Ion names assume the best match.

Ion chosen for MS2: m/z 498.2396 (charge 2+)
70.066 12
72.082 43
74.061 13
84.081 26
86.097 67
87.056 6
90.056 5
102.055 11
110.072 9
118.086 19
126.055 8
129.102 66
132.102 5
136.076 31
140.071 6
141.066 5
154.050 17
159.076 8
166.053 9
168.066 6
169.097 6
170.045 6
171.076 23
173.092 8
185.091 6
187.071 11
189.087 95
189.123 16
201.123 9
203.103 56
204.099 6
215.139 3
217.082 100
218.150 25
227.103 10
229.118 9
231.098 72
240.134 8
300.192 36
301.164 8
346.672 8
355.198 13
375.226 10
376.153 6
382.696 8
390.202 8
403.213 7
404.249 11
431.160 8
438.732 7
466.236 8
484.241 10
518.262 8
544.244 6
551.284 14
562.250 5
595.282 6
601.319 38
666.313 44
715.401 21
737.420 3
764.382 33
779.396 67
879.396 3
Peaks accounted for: 90.056 (y1+ +A), 218.150 (y2+ +K), 404.249 (y4+ +SV), 551.284 (y5+ +M[Oxidation]), 666.313 (y6+ +D), 779.396 (y7+ +I), 390.202 (y7++), 217.082 (b2+ +SE), 201.123 (y2-NH3+), 300.192 (y3-NH3+), 715.401 (y7-CH4SO+), 189.087 (a2+), 229.118 (int ID), 376.153 (int IDM[Oxidation]), 72.082 (imm(V)), 84.081 (imm(K-NH3)), 86.097 (imm(L/I)), 102.055 (imm(E))
Assignment: SEIDM[Oxidation]SVKA [confident]
PTMs: oxidation on M5
Cleavages seen: 6 of 8
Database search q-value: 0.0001
Protein: Sodium-dependent phosphate transporter 1 (SLC20A1, Q8WUM9)
Position in protein: 478-486
Precursor neutral mass: 994.465 Da

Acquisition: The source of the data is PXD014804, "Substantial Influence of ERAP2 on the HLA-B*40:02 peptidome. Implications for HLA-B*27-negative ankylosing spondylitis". The sample is from Homo sapiens. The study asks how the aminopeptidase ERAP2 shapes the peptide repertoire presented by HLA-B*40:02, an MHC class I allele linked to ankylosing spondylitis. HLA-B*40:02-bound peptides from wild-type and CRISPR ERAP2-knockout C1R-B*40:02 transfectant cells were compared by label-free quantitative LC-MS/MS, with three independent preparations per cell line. The workflow contained no protease digestion step. Measured on Q Exactive (HCD).